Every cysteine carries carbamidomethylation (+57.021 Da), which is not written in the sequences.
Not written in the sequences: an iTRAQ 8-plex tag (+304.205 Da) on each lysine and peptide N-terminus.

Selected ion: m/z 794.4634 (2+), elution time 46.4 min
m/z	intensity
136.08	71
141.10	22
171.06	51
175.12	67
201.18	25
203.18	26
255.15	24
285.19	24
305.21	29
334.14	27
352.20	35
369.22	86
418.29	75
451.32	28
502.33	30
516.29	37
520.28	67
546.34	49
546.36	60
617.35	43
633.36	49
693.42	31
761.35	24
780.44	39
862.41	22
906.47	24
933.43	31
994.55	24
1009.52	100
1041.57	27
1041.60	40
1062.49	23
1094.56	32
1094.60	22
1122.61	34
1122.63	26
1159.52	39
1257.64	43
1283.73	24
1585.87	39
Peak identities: 175.12 [y(1) +R], 502.33 [y(4) +LTL], 617.35 [y(5) +D], 1041.60 [y(9)], 418.29 [b(1) +L], 305.21 [intact tag]
Peptide: LEPLVDDLTLR
Match probability: 99%
Mods: only the fixed ones
Intensity explained: 18%
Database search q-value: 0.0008
Taxon: Mus musculus
Neutral mass: 1586.912 Da

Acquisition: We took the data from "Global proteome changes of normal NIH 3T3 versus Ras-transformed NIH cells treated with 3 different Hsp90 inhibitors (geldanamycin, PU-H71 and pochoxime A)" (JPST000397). The sample comes from Mus musculus. Experimental condition: material: cultured fibroblast cells; time: 24 h treatment; medium: DMEM with 10% fetal bovine serum; mixed in run: normal NIH-3T3 and Ras-transformed NIH-3T3 cells treated with vehicle (DMSO), geldanamycin, PU-H71 or pochoxime A. Protease: trypsin. Note that the instrument was TripleTOF 5600.